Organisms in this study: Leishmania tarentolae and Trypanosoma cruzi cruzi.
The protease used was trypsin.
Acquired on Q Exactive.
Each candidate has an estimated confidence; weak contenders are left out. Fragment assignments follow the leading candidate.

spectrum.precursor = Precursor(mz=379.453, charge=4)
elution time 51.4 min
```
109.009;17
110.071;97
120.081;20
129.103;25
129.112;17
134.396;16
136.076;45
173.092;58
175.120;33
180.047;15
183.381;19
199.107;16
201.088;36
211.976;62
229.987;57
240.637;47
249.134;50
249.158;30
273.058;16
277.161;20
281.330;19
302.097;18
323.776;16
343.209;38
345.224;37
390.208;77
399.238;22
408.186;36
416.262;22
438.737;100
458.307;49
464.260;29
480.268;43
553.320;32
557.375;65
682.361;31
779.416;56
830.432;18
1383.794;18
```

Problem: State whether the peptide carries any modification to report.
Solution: None.

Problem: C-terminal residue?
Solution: Arginine, i.e. R.

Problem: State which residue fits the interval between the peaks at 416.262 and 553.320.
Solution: The match is histidine (H): gap 137.058, residue mass 137.059.

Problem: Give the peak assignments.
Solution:
- 175.120: y1
- 416.262: y3
- 553.320: y4
- 277.161: y4^2+
- 682.361: y5
- 779.416: y6
- 390.208: y6^2+
- 438.737: y7^2+
- 399.238: y3-17
- 249.134: b2-17
- 110.071: imm(H)
- 129.112: imm(R)

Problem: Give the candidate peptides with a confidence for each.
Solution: KHLEMPPEHQLR, secure

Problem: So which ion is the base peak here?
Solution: The identity of the m/z 438.737 peak is y7^2+: the last 7 residues (PPEHQLR), charge 2+.

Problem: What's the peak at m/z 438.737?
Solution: The peak at m/z 438.737 belongs to y7^2+, i.e. the last 7 residues (PPEHQLR), charge 2+.

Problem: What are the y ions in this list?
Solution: y1, y3, y4, y5, y6 and y7.